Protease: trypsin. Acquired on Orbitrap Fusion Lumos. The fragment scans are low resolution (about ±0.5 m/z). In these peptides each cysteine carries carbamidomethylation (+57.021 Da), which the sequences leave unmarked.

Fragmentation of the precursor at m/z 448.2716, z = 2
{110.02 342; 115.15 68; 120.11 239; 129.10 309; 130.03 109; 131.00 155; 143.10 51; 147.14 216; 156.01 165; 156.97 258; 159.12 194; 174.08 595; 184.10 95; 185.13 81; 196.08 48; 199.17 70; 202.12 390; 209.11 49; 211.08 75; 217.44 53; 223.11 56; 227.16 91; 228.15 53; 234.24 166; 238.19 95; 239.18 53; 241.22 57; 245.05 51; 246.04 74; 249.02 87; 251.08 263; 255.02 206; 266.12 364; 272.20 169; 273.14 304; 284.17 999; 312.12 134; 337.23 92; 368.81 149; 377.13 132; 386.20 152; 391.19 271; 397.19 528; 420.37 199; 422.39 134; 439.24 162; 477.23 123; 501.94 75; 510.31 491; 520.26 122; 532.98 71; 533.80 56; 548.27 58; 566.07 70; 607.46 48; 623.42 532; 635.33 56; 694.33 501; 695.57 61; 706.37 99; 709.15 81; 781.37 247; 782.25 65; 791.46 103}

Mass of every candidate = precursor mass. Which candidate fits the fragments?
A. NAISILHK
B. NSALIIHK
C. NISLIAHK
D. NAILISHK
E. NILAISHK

B = NSALIIHK. Matching the b and y ions to the spectrum gives 7 for A, 12 for B, 6 for C, 4 for D and 5 for E.

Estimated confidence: 0.99
Ion assignments: 147.14 = y1 +K; 284.17 = y2 +H; 397.19 = y3 +I; 510.31 = y4 +I; 623.42 = y5 +L; 694.33 = y6 +A; 781.37 = y7 +S; 202.12 = b2 +NS; 273.14 = b3 +A; 386.20 = b4 +L; 129.10 = y1-H2O; 266.12 = y2-H2O; 184.10 = b2-H2O; 255.02 = b3-H2O; 174.08 = a2; 245.05 = a3; 439.24 = p-H2O(2+); 110.02 = Imm-H; 782.25 = y7 isotope